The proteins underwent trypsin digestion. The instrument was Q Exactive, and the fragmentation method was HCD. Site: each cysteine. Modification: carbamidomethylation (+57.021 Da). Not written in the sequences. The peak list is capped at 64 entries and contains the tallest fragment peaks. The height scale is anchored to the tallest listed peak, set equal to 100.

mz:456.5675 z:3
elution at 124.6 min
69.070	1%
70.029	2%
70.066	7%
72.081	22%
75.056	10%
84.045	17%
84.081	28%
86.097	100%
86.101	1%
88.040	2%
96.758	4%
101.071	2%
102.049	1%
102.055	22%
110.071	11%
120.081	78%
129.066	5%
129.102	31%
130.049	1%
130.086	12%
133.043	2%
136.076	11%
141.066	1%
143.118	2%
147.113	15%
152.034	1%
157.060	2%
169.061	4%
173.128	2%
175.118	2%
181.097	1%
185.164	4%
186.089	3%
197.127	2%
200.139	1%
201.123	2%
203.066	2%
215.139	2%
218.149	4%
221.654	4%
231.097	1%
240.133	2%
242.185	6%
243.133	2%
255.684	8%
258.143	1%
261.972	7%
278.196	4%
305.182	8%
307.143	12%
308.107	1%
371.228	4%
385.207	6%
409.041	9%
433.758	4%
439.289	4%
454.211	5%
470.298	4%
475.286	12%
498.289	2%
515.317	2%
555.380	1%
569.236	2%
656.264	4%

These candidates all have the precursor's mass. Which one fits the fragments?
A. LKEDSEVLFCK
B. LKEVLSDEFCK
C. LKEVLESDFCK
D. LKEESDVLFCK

Answer: C
b and y ions with a match: 5 for A, 6 for B, 8 for C and 5 for D.

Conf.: very high, 99%
Assigned peaks: 72.08 is immonium V; 84.05 is immonium E-H2O; 84.08 is immonium K-NH3; 86.10 is immonium L/I; 88.04 is immonium D; 102.06 is immonium E; 120.08 is immonium F; 129.10 is y1-H2O; 130.09 is y1-NH3; 133.04 is immonium C(cam); 147.11 is y1; 203.07 is int(SD); 215.14 is int(LE-CO); 240.13 is int(KE-H2O); 242.19 is b2; 243.13 is int(LE); 258.14 is int(KE); 307.14 is y2; 308.11 is int(FC); 371.23 is b3; 454.21 is y3; 470.30 is b4; 569.24 is y4; 656.26 is y5